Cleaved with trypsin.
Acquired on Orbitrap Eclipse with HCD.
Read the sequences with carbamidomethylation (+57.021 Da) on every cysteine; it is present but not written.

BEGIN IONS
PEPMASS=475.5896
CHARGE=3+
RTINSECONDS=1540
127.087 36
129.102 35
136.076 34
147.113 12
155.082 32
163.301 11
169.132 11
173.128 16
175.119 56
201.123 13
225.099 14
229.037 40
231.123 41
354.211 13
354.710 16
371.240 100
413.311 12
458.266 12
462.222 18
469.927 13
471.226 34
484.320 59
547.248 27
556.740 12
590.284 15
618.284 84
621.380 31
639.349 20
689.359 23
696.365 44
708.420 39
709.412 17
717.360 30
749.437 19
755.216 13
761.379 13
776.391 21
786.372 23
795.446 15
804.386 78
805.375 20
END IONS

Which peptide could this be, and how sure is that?
RSESSAVSHIPVR
Estimated confidence: high, 99%

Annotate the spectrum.
175.119: y1
371.240: y3
484.320: y4
621.380: y5
708.420: y6
354.710: y6 2+
547.248: b5
618.284: b6
717.360: b7
804.386: b8
471.226: b9 2+
354.211: y3-NH3
786.372: b8-H2O
462.222: b9-H2O 2+
689.359: a7
776.391: a8
225.099: SH internal

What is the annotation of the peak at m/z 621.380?
The identity of the m/z 621.380 peak is y5: the last 5 residues (HIPVR), charge 1+.

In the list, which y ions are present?
y1, y3, y4, y5 and y6.